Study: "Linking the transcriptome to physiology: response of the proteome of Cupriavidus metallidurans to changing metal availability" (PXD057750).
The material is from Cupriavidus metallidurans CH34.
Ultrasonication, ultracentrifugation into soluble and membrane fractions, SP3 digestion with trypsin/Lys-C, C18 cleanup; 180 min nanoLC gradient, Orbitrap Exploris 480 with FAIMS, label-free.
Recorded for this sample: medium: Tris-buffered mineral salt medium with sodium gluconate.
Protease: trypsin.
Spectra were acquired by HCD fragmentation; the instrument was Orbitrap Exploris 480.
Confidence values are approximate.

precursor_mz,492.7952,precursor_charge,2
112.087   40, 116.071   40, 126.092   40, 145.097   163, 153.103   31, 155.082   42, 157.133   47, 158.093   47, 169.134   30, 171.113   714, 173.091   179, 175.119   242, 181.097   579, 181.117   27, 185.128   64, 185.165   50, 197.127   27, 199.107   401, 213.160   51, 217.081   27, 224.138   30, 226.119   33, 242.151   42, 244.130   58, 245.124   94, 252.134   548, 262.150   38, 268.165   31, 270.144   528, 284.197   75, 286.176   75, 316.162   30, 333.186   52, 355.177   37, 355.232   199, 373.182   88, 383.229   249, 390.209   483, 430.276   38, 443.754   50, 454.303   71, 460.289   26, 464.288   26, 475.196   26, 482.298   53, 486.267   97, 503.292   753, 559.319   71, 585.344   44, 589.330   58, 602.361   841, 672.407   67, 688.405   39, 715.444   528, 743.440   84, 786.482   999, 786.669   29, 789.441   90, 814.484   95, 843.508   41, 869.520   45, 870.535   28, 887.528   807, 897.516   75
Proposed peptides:
1. PTALVLGASR, 0.99
Formula: C43H77N13O13; Calculated monoisotopic mass: 983.5764 Da; Explained intensity: 88%; Backbone bonds with an ion: 9 of 9; Protein: Short-chain dehydrogenase/reductase SDR (Rmet_0107, Q1LS83); Protein's organism: Cupriavidus metallidurans; Observed mass: 983.576 Da; Residues the ladder does not order: none
Assignments:
imm(R-NH3) 112.087
internal TA-CO 145.097
internal TA-H2O 155.082
internal AL-CO 157.133
y1-NH3 158.093
a2 171.113
internal TA 173.091
y1 175.119
b2-H2O 181.097
internal AL 185.128
internal LV-CO 185.165
b2 199.107
internal LV 213.160
a3 242.151
y2-NH3 245.124
b3-H2O 252.134
y2 262.150
internal TAL-H2O 268.165
b3 270.144
internal ALV 284.197
internal TAL 286.176
y3-NH3 316.162
y3 333.186
a4 355.232
y4-NH3 373.182
b4 383.229
y4 390.209
a5 454.303
b5-H2O 464.288
b5 482.298
y5-NH3 486.267
y5 503.292
y6 602.361
y7 715.444
y8 786.482
y9-H2O 869.520
y9 887.528